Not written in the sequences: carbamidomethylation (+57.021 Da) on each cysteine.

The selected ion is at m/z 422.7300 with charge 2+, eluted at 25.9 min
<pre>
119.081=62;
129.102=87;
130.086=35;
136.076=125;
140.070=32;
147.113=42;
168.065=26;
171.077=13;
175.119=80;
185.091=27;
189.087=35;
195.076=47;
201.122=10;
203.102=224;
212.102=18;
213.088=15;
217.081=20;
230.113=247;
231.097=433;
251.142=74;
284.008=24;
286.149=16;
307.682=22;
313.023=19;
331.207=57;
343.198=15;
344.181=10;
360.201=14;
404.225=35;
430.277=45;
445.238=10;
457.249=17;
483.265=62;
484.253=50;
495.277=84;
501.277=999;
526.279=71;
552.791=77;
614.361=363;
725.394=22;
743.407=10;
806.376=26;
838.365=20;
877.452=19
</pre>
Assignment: TQ[Deamidated]IPTQR - 0.99
Modifications: deamidation on Q2; Theoretical neutral mass: 843.4450 Da; Intensity explained: 72%; From protein: Proteasome subunit alpha type-1 (PSMA1, P25786); Residues: 116-122; Organism: Homo sapiens; Neutral mass: 843.445 Da; Stretches of unproven order: T5-Q6
Peak labels: 175.119 = y(1), 404.225 = y(3), 501.277 = y(4), 251.142 = y(4)++, 614.361 = y(5), 307.682 = y(5)++, 743.407 = y(6), 231.097 = b(2), 344.181 = b(3), 286.149 = y(2)-NH3, 483.265 = y(4)-H2O, 484.253 = y(4)-NH3, 725.394 = y(6)-H2O, 213.088 = b(2)-H2O, 203.102 = a(2), 212.102 = int. TQ-H2O, 230.113 = int. TQ

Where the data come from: The sample analysed here came from Homo sapiens. The sample was digested using trypsin. Peptide fragmentation: HCD.